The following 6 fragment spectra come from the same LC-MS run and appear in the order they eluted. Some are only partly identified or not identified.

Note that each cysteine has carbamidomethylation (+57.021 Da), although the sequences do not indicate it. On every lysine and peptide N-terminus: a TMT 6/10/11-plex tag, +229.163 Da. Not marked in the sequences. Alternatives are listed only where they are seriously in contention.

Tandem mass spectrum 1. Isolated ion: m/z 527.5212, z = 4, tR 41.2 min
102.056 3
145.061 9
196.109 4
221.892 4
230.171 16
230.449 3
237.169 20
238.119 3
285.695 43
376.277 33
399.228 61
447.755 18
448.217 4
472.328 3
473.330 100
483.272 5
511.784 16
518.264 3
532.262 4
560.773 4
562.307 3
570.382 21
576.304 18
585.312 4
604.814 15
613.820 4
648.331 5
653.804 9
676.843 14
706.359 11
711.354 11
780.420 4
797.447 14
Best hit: SRSPGT(ph)PAGEGSGSPPK
Match confidence: 50%
Other contenders: SRS(ph)PGTPAGEGSGSPPK, probability 40%; S(ph)RSPGTPAGEGSGSPPK, probability 10%
Positional isomers that this scan does not fully resolve.
What each peak is for the first candidate:
m/z 376.277: y1
m/z 473.330: y2
m/z 237.169: y2^2
m/z 570.382: y3
m/z 285.695: y3^2
m/z 448.217: b6^2
m/z 532.262: b8^2
m/z 560.773: b9^2
m/z 653.804: b11^2
m/z 797.447: b6-H3PO4
m/z 399.228: b6-H3PO4^2
m/z 447.755: b7-H3PO4^2
m/z 483.272: b8-H3PO4^2
m/z 511.784: b9-H3PO4^2
m/z 576.304: b10-H3PO4^2
m/z 604.814: b11-H3PO4^2
m/z 648.331: b12-H3PO4^2
m/z 676.843: b13-H3PO4^2
m/z 145.061: internal GS
m/z 102.056: immonium E
m/z 230.171: whole tag

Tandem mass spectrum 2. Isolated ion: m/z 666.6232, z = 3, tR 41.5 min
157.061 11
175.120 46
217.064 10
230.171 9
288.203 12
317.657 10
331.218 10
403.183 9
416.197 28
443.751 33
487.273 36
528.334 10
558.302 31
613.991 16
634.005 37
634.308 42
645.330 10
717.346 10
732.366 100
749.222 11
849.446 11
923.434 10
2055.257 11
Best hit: EQM(ox)M(ox)NSSVSSGSGS(ph)LR
Match confidence: 45%
Other contenders: EQM(ox)M(ox)NSSVSSGS(ph)GSLR, probability 35%; EQM(ox)M(ox)NSSVSS(ph)GSGSLR, probability 5%
Positional isomers that this scan does not fully resolve.
What each peak is for the first candidate:
m/z 175.120: y1
m/z 288.203: y2
m/z 487.273: b2
m/z 634.308: b3
m/z 558.302: y6-H3PO4
m/z 645.330: y7-H3PO4
m/z 732.366: y8-H3PO4
m/z 717.346: b4-CH4SO
m/z 331.218: a1
m/z 230.171: whole tag

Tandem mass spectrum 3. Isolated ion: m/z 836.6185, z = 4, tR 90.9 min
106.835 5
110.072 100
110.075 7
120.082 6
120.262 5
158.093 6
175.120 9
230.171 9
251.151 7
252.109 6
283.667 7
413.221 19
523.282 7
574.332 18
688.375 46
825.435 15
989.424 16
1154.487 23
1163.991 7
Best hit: S(ph)HSANDSEEFFREDDSGADLHNATNLR
Match confidence: 50%
Other contenders: SHS(ph)ANDSEEFFREDDSGADLHNATNLR, probability 30%; SHSANDS(ph)EEFFREDDSGADLHNATNLR, probability 10%
Positional isomers that this scan does not fully resolve.
What each peak is for the first candidate:
m/z 175.120: y1
m/z 574.332: y5
m/z 688.375: y6
m/z 825.435: y7
m/z 413.221: y7^2
m/z 158.093: y1-NH3
m/z 523.282: b3-H3PO4
m/z 989.424: b15-H3PO4^2
m/z 1154.487: b19-H3PO4^2
m/z 251.151: internal LH
m/z 252.109: internal HN
m/z 110.072: immonium H
m/z 120.082: immonium F
m/z 230.171: whole tag

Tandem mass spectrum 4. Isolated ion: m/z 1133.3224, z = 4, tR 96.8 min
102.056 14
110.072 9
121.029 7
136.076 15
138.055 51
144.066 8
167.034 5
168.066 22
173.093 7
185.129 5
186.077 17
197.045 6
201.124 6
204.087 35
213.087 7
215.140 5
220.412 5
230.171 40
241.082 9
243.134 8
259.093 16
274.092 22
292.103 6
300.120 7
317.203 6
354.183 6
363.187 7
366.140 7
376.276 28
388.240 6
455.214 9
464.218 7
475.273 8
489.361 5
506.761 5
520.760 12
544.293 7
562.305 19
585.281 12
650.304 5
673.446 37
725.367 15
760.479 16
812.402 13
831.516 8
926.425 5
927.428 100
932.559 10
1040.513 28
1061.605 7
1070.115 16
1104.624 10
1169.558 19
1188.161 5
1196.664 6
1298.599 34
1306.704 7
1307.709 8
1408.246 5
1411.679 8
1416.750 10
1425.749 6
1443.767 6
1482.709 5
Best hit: SASSYSDIEEIATPDSSAPSS(ph)PKLQHGSTETASPSIK
Match confidence: 85%
Other contenders: SASSYSDIEEIATPDSSAPS(ph)SPKLQHGSTETASPSIK, probability 5%
Positional isomers that this scan does not fully resolve.
Formula: C182[13C]12H313N45[15N]3O73P | Precursor error: +6.6 ppm | Backbone bonds with an ion: 22 of 36
What each peak is for the first candidate:
m/z 376.276: y1
m/z 489.361: y2
m/z 673.446: y4
m/z 760.479: y5
m/z 831.516: y6
m/z 932.559: y7
m/z 1061.605: y8
m/z 1306.704: y11
m/z 1443.767: y12
m/z 1070.115: y16^2
m/z 317.203: b1
m/z 388.240: b2
m/z 475.273: b3
m/z 562.305: b4
m/z 725.367: b5
m/z 812.402: b6
m/z 927.428: b7
m/z 1040.513: b8
m/z 1169.558: b9
m/z 1298.599: b10
m/z 1411.679: b11
m/z 1482.709: b12
m/z 1425.749: y12-H2O
m/z 1104.624: y17-H3PO4^2
m/z 1196.664: y19-H3PO4^2
m/z 544.293: b4-H2O
m/z 173.093: internal AT
m/z 185.129: internal IA
m/z 201.124: internal SI
m/z 213.087: internal PD
m/z 215.140: internal IE-CO
m/z 241.082: internal EE-H2O
m/z 243.134: internal IE
m/z 259.093: internal EE
m/z 300.120: internal PDS
m/z 102.056: immonium E
m/z 110.072: immonium H
m/z 136.076: immonium Y
m/z 230.171: whole tag
m/z 1307.709: y11 M+1

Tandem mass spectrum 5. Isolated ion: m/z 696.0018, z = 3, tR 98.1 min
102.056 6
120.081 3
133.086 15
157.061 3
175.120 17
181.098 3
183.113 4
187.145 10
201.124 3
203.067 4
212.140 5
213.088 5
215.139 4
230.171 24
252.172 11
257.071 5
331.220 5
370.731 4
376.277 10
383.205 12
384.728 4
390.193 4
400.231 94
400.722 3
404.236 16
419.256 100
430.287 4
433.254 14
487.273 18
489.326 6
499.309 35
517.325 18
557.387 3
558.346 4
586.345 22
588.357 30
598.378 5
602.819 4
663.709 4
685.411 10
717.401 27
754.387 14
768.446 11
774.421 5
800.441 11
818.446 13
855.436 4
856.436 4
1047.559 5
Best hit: SSLAETLDSTGS(ph)LDPQR
Match confidence: 90%
Other contenders: n/a
Formula: C80[13C]4H142N22[15N]O36P | Precursor error: +0.3 ppm | Backbone bonds with an ion: 7 of 16
What each peak is:
m/z 175.120: y1
m/z 400.231: y3
m/z 404.236: b2
m/z 517.325: b3
m/z 588.357: b4
m/z 717.401: b5
m/z 818.446: b6
m/z 383.205: y3-NH3
m/z 754.387: y7-H3PO4
m/z 855.436: y8-H3PO4
m/z 499.309: b3-H2O
m/z 800.441: b6-H2O
m/z 489.326: a3
m/z 183.113: internal SL-H2O
m/z 187.145: internal TL-CO
m/z 201.124: internal SL
m/z 203.067: internal DS
m/z 213.088: internal DP
m/z 215.139: internal TL
m/z 102.056: immonium E
m/z 230.171: whole tag

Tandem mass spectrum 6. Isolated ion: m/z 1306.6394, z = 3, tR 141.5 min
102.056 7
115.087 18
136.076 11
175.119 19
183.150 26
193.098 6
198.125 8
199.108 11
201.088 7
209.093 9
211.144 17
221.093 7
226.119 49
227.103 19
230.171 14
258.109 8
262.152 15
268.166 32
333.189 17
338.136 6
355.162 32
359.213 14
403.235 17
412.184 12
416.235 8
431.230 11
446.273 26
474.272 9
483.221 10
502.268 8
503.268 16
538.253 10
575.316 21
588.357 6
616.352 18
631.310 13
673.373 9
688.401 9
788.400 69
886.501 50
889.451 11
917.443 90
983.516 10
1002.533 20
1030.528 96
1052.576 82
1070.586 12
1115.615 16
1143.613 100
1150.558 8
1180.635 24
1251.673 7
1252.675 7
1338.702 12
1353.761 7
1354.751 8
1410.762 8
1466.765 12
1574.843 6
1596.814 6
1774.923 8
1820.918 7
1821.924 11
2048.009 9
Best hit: EGSLGDELLPLGYAEPEPQEGASAGAPS(ph)PTLELASR
Match confidence: 99%
Other contenders: n/a
Formula: C164[13C]4H267N41[15N]O63P | Precursor error: +3.6 ppm | Backbone bonds with an ion: 19 of 35
What each peak is:
m/z 175.119: y1
m/z 262.152: y2
m/z 333.189: y3
m/z 446.273: y4
m/z 575.316: y5
m/z 688.401: y6
m/z 886.501: y8
m/z 1150.558: y10
m/z 359.213: b1
m/z 416.235: b2
m/z 503.268: b3
m/z 616.352: b4
m/z 673.373: b5
m/z 788.400: b6
m/z 917.443: b7
m/z 1030.528: b8
m/z 1143.613: b9
m/z 1353.761: b11
m/z 1410.762: b12
m/z 1052.576: y10-H3PO4
m/z 1180.635: y12-H3PO4
m/z 1251.673: y13-H3PO4
m/z 1338.702: y14-H3PO4
m/z 1466.765: y16-H3PO4
m/z 1820.918: y19-H3PO4
m/z 588.357: a4
m/z 889.451: a7
m/z 1002.533: a8
m/z 1115.615: a9
m/z 183.150: internal LP-CO
m/z 193.098: internal GY-CO
m/z 198.125: internal PQ-CO
m/z 199.108: internal PT
m/z 201.088: internal AE
m/z 209.093: internal EP-H2O
m/z 211.144: internal LP
m/z 221.093: internal GY
m/z 226.119: internal PQ
m/z 227.103: internal EP
m/z 258.109: internal QE
m/z 268.166: internal PLG
m/z 355.162: internal EPQ
m/z 412.184: internal PQEG
m/z 431.230: internal PLGY
m/z 483.221: internal PQEGA
m/z 502.268: internal PLGYA
m/z 631.310: internal PLGYAE
m/z 102.056: immonium E
m/z 136.076: immonium Y
m/z 230.171: whole tag
m/z 1252.675: y13-H3PO4 M+1
m/z 1821.924: y19-H3PO4 M+1

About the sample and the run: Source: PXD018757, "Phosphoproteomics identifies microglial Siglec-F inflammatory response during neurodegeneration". In terms of species, the sample is from Mus musculus. Conditions of this sample: method: TMT labelled, phosphopeptide enrichment, LC-MS/MS. The enzyme used for digestion was trypsin. Which fragmentation method? HCD.